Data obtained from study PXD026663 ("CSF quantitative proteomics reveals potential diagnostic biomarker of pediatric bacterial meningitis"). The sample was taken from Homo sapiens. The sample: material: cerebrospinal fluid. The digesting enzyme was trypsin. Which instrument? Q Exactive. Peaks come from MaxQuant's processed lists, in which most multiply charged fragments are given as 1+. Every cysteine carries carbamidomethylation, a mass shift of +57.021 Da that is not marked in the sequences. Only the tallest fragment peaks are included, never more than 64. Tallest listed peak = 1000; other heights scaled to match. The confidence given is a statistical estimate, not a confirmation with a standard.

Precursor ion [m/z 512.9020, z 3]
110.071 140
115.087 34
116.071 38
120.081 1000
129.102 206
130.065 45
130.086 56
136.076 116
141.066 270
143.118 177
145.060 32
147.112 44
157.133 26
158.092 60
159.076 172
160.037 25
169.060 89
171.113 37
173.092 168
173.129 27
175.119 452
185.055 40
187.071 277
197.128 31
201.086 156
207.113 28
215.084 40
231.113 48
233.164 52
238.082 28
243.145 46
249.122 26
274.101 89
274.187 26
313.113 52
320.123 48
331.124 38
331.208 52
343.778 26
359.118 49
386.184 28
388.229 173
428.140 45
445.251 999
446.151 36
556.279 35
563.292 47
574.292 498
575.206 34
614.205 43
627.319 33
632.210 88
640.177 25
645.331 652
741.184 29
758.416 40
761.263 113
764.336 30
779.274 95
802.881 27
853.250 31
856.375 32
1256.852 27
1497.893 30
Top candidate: ADSGEGDFLAEGGGVR
ID confidence: 99%
PTMs: none
Elemental formula: C63H97N19O26
Precursor error: -0.7 ppm
Explained intensity: 70%
Bond coverage: 12 of 15
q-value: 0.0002
Protein: Fibrinogen alpha chain (FGA, P02671)
Position in protein: 20-35
Precursor neutral mass: 1535.684 Da
Order not shown by the fragments: A1-D2, E5-D7
Ions assigned: 120.081 imm(F), 145.060 internal SG, 158.092 y1-NH3, 159.076 a2, 169.060 b2-H2O, 173.092 internal AE-CO, 175.119 y1, 187.071 b2, 201.086 internal AE, 274.101 b3, 274.187 y2, 313.113 b4-H2O, 320.123 internal GDF, 331.124 b4, 331.208 y3, 359.118 internal GEGD, 388.229 y4, 445.251 y5, 556.279 y6-H2O, 574.292 y6, 614.205 b7-H2O, 627.319 y7-H2O, 632.210 b7, 645.331 y7, 758.416 y8